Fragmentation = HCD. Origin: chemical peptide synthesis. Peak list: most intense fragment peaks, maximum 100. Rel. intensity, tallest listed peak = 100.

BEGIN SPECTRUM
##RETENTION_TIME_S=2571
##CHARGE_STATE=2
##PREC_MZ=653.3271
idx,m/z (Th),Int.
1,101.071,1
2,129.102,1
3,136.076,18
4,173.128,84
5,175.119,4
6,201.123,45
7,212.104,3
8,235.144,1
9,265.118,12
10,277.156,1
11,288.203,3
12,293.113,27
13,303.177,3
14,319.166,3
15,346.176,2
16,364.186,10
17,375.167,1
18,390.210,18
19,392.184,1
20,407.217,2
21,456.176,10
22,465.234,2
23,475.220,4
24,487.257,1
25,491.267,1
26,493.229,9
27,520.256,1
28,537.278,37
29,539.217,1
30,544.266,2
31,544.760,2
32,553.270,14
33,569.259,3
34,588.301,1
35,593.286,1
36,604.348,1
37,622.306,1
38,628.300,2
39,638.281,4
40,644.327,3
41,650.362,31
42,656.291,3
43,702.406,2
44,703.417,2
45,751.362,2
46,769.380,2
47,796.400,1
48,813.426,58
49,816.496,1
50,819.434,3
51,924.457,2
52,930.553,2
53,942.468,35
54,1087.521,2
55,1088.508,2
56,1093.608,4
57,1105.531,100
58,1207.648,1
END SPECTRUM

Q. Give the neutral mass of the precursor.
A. Take the m/z, subtract 1.00728, multiply what remains by 2, and you get 1304.640 Da.

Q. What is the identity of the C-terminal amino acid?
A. Arginine (R)

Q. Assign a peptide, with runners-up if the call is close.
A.
  TVYEYLFSQR (confidence 0.99)

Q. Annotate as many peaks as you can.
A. 101.071 imm(Q), 136.076 imm(Y), 173.128 a2, 175.119 y1, 201.123 b2, 265.118 YE-CO internal, 277.156 YL internal, 293.113 YE internal, 303.177 y2, 346.176 b3-H2O, 364.186 b3, 390.210 y3, 392.184 VYE internal, 407.217 y6 2+, 456.176 YEY internal, 465.234 a4, 475.220 b4-H2O, 493.229 b4, 520.256 y4-NH3, 537.278 y4, 544.266 y8-H2O 2+, 544.760 y8-NH3 2+, 553.270 y8 2+, 569.259 YEYL internal, 628.300 a5, 638.281 b5-H2O, 644.327 precursor-H2O 2+, 650.362 y5, 656.291 b5, 751.362 b6-H2O, 769.380 b6, 796.400 y6-NH3, 813.426 y6, 924.457 y7-H2O, 942.468 y7, 1087.521 y8-H2O, 1088.508 y8-NH3, 1105.531 y8

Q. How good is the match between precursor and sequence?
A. The theoretical m/z is 653.3273, which gives an error of -0.3 ppm.

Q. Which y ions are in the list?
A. y1, y2, y3, y4, y5, y6, y7 and y8.

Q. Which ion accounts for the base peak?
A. The ion y8 accounts for m/z 1105.531: the last 8 residues (YEYLFSQR), charge 1+.

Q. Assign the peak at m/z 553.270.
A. m/z 553.270: y8 2+, the last 8 residues (YEYLFSQR), charge 2+.